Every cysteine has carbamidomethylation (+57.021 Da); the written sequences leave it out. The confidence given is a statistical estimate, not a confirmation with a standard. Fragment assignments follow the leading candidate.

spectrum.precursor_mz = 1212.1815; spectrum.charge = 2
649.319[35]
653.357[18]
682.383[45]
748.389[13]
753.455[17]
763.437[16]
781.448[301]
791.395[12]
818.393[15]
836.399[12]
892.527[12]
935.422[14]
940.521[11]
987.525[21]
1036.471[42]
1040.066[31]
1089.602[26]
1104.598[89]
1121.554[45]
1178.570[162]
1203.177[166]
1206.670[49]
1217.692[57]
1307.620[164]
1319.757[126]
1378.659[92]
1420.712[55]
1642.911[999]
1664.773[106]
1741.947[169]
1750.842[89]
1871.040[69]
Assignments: y8+ = 892.53; y10+ +PD = 1104.60; y11+ +L = 1217.69; y15+ = 1642.91; y16+ +V = 1741.95; y17+ +E = 1871.04; b6+ = 682.38; b7+ +V = 781.45; b11+ = 1206.67; b12+ +L = 1319.76; b19++ = 1040.07; b20++ +V = 1089.60; b7-H2O+ = 763.44; a7+ = 753.46; parent-H2O++ = 1203.18; int(PVDIEV) = 653.36
Candidate: KPVDIEVPQTVLPDTVFEAVVK
ID confidence: highly likely, 90%
Next best: none close
Matched intensity: 71%; Bonds covered: 8 of 21

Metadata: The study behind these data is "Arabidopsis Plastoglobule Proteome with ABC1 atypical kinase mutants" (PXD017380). The sample was sourced from Arabidopsis thaliana. Proteins were subjected to digestion with trypsin. These spectra were measured on Q Exactive.